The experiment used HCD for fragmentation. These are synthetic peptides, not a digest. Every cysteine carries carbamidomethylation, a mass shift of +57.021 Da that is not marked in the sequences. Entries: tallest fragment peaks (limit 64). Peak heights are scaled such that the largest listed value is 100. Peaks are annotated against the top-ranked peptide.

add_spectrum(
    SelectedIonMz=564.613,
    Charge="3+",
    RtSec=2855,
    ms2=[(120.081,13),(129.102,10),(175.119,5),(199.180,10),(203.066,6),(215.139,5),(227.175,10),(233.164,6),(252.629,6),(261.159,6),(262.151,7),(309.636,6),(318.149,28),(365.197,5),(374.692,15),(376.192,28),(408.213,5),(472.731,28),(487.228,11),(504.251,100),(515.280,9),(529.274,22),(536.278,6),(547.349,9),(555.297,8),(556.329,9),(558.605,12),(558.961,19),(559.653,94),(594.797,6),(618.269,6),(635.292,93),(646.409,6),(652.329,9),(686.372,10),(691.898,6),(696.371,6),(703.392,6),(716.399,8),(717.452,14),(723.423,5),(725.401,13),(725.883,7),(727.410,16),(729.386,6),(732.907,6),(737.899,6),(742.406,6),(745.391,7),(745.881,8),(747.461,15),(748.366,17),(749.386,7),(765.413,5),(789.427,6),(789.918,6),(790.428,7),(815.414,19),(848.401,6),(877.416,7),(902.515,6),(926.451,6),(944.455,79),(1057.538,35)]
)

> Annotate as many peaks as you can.
| m/z | ion |
|---|---|
| 175.119 | y1 |
| 203.066 | b2 |
| 252.629 | y4^2 |
| 262.151 | y2 |
| 309.636 | y5-17^2 |
| 318.149 | y5^2 |
| 374.692 | y6^2 |
| 376.192 | y3 |
| 408.213 | b7^2 |
| 472.731 | b8^2 |
| 487.228 | y4-17 |
| 504.251 | y4 |
| 529.274 | b9^2 |
| 558.605 | parent-18^3 |
| 594.797 | b10^2 |
| 618.269 | y5-17 |
| 635.292 | y5 |
| 686.372 | b6 |
| 745.391 | y12^2 |
| 815.414 | b7 |
| 877.416 | y7 |
| 926.451 | b8-18 |
| 944.455 | b8 |
| 1057.538 | b9 |

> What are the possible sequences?
DSLKELEELMQNSR
ID confidence: firm, 99%

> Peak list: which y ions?
y1, y2, y3, y4, y5, y6, y7 and y12.

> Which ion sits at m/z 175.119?
Assignment for m/z 175.119: y1, i.e. the last residue (R), charge 1+.